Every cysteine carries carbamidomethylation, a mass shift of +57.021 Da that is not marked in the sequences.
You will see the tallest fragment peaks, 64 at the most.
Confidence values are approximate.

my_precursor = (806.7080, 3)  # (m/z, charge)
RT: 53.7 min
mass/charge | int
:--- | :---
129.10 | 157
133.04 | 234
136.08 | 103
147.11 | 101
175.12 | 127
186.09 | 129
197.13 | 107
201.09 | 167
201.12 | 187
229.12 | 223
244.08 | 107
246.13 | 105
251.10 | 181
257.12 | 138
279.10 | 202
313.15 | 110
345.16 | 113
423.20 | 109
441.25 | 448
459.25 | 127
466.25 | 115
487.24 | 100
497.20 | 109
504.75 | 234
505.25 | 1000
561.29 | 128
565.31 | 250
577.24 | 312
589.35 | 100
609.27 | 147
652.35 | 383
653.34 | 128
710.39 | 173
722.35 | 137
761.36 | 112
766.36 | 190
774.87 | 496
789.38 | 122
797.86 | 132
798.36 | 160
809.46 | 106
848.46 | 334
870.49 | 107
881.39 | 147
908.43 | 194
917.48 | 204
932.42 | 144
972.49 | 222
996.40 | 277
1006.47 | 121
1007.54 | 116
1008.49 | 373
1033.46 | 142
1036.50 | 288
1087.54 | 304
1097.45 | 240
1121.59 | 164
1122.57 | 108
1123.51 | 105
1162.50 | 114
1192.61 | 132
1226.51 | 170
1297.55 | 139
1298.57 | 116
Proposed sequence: INTHVSPVCLAETN(deam)DNFP(ox)GGMK
Assignment confidence: 0.55
Other candidates: INTHVSPVCLAETN(deam)DNFPGGM(ox)K (0.45)
Observed mass: 2417.102 Da
Peak assignments (first sequence): y1-H2O 129.10 | imm. C(cam) 133.04 | y1 147.11 | internal-CLA 345.16 | b4 466.25 | b9++ 504.75 | y5 505.25 | b10++ 561.29 | b5 565.31 | b6 652.35 | y7 766.36 | b8 848.46 | y8 881.39 | y9 996.40 | b9 1008.49 | b19-H2O++ 1033.46 | y10 1097.45 | b10 1121.59 | b11 1192.61 | y11 1226.51 | y12 1297.55

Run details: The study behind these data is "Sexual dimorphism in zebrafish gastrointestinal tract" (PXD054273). The sample derives from Danio rerio. Sample details: material: gastrointestinal tract. Digestion: trypsin. Fragmentation: HCD; instrument: Q Exactive HF.